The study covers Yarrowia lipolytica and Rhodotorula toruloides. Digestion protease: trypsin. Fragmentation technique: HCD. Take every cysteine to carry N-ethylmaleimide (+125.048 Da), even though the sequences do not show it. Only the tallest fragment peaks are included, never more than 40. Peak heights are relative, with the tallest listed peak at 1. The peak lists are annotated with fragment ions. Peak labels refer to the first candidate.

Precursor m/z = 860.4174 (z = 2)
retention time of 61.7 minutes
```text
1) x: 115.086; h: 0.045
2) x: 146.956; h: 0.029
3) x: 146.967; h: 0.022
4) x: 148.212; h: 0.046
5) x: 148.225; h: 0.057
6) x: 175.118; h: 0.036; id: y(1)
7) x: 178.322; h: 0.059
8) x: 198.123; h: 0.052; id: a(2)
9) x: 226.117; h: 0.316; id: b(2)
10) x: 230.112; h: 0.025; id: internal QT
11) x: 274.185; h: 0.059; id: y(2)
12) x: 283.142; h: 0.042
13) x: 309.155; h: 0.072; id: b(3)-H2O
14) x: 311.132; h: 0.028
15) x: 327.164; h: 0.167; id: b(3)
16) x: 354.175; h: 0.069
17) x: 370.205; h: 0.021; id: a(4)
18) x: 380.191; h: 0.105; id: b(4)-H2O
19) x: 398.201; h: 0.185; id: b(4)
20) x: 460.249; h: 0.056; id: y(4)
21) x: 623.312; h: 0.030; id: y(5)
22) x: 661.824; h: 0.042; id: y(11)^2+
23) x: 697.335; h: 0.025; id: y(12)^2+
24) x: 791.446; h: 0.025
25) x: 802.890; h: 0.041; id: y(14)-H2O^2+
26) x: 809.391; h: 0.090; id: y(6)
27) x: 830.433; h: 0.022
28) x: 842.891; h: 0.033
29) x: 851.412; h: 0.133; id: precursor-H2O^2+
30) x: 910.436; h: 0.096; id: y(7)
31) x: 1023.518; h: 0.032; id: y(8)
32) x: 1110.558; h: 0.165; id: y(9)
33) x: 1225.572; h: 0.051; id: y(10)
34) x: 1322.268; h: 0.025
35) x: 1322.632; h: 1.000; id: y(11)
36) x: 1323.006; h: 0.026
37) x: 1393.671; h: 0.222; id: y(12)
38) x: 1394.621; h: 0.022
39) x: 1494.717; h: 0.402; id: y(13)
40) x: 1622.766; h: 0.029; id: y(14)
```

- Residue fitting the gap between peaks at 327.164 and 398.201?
  A difference of 71.037 is observed; it matches alanine (A), residue mass 71.037.

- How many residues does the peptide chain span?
  15 amino acid residues.

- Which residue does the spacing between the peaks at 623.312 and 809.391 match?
  Difference 186.079, in line with tryptophan (W) (residue mass 186.079).

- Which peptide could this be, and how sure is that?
  PQTAPDSLTWYGEVR
Chance of being right: 0.99

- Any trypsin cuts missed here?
  No missed cleavages.

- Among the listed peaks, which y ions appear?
  y1, y2, y4, y5, y6, y7, y8, y9, y10, y11, y12, y13 and y14.

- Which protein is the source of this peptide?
  methylisocitrate lyase (FGENESH: predicted gene_5.362, A0A0K3CIB4, Rhodotorula toruloides), residues 473 to 487; it is shared, with other genes numbering 2.

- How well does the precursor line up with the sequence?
  theoretical_mz=860.4205; error=-3.6 ppm.